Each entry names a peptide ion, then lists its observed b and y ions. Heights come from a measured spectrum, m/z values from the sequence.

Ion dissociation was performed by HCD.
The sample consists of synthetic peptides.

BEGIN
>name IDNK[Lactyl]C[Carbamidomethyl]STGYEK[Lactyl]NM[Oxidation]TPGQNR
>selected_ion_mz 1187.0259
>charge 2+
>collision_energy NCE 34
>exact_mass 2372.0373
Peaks
175.119, 136 (y1)
289.162, 114 (y2)
343.161, 106 (b3)
474.242, 84 (y4)
543.277, 160 (b4)
571.295, 999 (y5)
672.342, 162 (y6)
819.378, 81 (y7)
933.421, 167 (y8)
1133.537, 117 (y9)
1262.579, 106 (y10)
1482.664, 103 (y12)
1670.744, 70 (y14)
END

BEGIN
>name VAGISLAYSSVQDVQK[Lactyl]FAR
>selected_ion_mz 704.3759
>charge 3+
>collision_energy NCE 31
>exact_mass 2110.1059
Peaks
171.113, 421 (b2)
175.119, 390 (y1)
228.134, 591 (b3)
246.156, 324 (y2)
341.218, 84 (b4)
361.203, 18 (y5^2)
393.224, 617 (y3)
410.737, 48 (y6^2)
428.250, 146 (b5)
468.251, 28 (y7^2)
532.280, 93 (y8^2)
541.334, 99 (b6)
581.814, 39 (y9^2)
593.341, 526 (y4)
612.372, 169 (b7)
668.846, 6 (y11^2)
721.399, 886 (y5)
775.435, 60 (b8)
820.468, 355 (y6)
862.467, 34 (b9)
933.486, 16 (b17^2)
935.495, 749 (y7)
949.499, 15 (b10)
1063.553, 999 (y8)
1162.621, 43 (y9)
1176.626, 4 (b12)
1249.654, 136 (y10)
1291.653, 50 (b13)
1336.686, 125 (y11)
1499.749, 15 (y12)
1518.780, 3 (b15)
1570.786, 16 (y13)
END

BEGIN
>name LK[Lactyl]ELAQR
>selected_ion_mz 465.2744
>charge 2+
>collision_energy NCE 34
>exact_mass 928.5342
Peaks
175.119, 378 (y1)
303.178, 65 (y2)
314.207, 153 (b2)
374.215, 173 (y3)
408.732, 64 (y6^2)
443.250, 78 (b3)
487.299, 364 (y4)
616.341, 999 (y5)
816.457, 447 (y6)
END

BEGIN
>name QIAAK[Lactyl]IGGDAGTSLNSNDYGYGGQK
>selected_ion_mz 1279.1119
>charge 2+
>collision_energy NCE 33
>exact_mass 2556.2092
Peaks
147.113, 114 (y1)
242.150, 599 (b2)
275.171, 57 (y2)
313.187, 635 (b3)
332.193, 195 (y3)
384.224, 951 (b4)
389.214, 864 (y4)
552.278, 420 (y5)
584.340, 470 (b5)
609.299, 999 (y6)
697.424, 115 (b6)
754.446, 49 (b7)
772.362, 902 (y7)
887.389, 324 (y8)
926.494, 69 (b9)
1001.432, 251 (y9)
1088.464, 378 (y10)
1202.507, 487 (y11)
1315.591, 141 (y12)
1402.623, 211 (y13)
1503.671, 78 (y14)
1560.693, 222 (y15)
1631.730, 133 (y16)
1860.799, 219 (y19)
END

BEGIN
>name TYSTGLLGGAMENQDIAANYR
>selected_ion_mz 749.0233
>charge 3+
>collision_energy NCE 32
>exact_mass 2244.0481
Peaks
175.119, 999 (y1)
265.118, 166 (b2)
338.182, 217 (y2)
352.150, 40 (b3)
354.195, 43 (y6^2)
452.225, 467 (y3)
453.198, 43 (b4)
510.219, 18 (b5)
523.262, 611 (y4)
594.299, 980 (y5)
623.304, 134 (b6)
707.383, 484 (y6)
736.388, 58 (b7)
811.883, 27 (y15^2)
822.410, 651 (y7)
868.425, 61 (y16^2)
950.469, 146 (y8)
990.976, 17 (y19^2)
1052.508, 30 (b11)
1064.512, 160 (y9)
1193.555, 95 (y10)
1324.595, 28 (y11)
1395.632, 50 (y12)
1452.654, 24 (y13)
1509.675, 50 (y14)
END